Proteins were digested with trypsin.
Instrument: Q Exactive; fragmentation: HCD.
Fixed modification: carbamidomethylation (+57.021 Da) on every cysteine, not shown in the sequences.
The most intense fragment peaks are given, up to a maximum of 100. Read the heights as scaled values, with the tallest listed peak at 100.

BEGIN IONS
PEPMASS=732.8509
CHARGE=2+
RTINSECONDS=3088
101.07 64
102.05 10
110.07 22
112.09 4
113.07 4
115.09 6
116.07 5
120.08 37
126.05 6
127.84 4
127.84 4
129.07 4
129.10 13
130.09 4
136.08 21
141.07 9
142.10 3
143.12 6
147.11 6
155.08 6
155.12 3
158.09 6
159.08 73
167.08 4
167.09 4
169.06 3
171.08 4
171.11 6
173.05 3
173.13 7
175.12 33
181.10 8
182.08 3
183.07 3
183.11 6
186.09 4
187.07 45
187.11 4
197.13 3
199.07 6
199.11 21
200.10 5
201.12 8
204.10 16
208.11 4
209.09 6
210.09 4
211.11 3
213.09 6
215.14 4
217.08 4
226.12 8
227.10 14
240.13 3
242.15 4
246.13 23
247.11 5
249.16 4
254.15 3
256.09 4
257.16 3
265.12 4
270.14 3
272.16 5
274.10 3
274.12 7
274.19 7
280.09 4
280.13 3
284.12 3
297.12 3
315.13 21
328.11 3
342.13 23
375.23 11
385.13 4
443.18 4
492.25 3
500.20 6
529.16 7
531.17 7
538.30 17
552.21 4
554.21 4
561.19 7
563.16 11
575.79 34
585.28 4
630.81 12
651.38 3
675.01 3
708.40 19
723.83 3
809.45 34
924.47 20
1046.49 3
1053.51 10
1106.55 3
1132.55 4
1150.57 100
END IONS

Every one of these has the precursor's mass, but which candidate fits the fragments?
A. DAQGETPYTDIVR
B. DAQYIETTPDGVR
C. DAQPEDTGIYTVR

C: DAQPEDTGIYTVR. b and y ions matched: 6 for A, 6 for B and 13 for C.

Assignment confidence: 99%
Interpreted peaks:
- 101.07: imm(Q)
- 102.05: imm(E)
- 112.09: imm(R-NH3)
- 136.08: imm(Y)
- 143.12: internal GI-CO
- 158.09: y1-NH3
- 159.08: a2
- 169.06: b2-H2O
- 171.11: internal GI
- 173.13: internal TV-CO
- 175.12: y1
- 183.11: internal TV-H2O
- 187.07: b2
- 199.07: internal DT-H2O
- 199.11: internal PE-CO
- 200.10: internal AQ
- 201.12: internal TV
- 209.09: internal PE-H2O
- 217.08: internal DT
- 226.12: internal QP
- 227.10: internal PE
- 247.11: internal YT-H2O
- 254.15: internal TGI-H2O
- 256.09: internal DTG-H2O
- 257.16: y2-NH3
- 265.12: internal YT
- 272.16: internal TGI
- 274.10: internal DTG
- 274.19: y2
- 297.12: b3-H2O
- 315.13: b3
- 342.13: internal PED
- 375.23: y3
- 443.18: internal PEDT
- 500.20: internal PEDTG
- 538.30: y4
- 575.79: y10²⁺
- 630.81: y11-H2O²⁺
- 651.38: y5
- 708.40: y6
- 809.45: y7
- 924.47: y8
- 1053.51: y9
- 1132.55: y10-H2O
- 1150.57: y10